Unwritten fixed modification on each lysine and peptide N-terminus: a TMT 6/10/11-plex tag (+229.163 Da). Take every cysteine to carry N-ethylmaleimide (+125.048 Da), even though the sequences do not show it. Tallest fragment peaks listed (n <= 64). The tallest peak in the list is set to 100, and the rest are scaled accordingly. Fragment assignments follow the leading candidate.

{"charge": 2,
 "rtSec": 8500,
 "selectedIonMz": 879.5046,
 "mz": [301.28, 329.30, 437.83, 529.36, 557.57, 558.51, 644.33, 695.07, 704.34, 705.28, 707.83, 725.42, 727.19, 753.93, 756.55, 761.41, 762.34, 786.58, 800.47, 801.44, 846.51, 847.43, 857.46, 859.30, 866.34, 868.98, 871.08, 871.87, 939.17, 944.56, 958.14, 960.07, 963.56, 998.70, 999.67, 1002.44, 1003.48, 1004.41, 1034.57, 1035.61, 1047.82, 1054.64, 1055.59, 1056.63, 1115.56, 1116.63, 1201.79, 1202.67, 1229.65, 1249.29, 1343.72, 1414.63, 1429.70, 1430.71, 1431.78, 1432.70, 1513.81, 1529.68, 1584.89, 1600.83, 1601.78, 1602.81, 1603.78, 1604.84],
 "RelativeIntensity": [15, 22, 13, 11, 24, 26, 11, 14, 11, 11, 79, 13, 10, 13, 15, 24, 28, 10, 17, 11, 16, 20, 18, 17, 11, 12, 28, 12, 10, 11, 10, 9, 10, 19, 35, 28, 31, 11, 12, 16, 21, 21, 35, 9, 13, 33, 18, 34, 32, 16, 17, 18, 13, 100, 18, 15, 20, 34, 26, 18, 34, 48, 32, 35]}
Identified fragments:
- 301.28: a1
- 329.30: b1
- 529.36: a2
- 704.34: b3
- 756.55: y7
- 761.41: b4
- 846.51: a5
- 1002.44: b6
- 1054.64: y10
- 1115.56: b7
- 1201.79: y11
- 1429.70: y12
Rank 1: VCFGIQLLNAVAR (very likely, 85%)
Modifications: only the fixed ones
Calculated mass: 1756.9861 Da
Mass error: +4.9 ppm
Backbone bonds with an ion: 6 of 12
Species: Mus musculus
Precursor neutral mass: 1756.995 Da
Order not shown by the fragments: I5-Q6, L8-R13

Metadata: The specimen is from Mus musculus. The proteins were cleaved with trypsin. Instrument: LTQ Orbitrap Velos, CID. Low-resolution MS/MS; allow 0.5 m/z on fragment masses.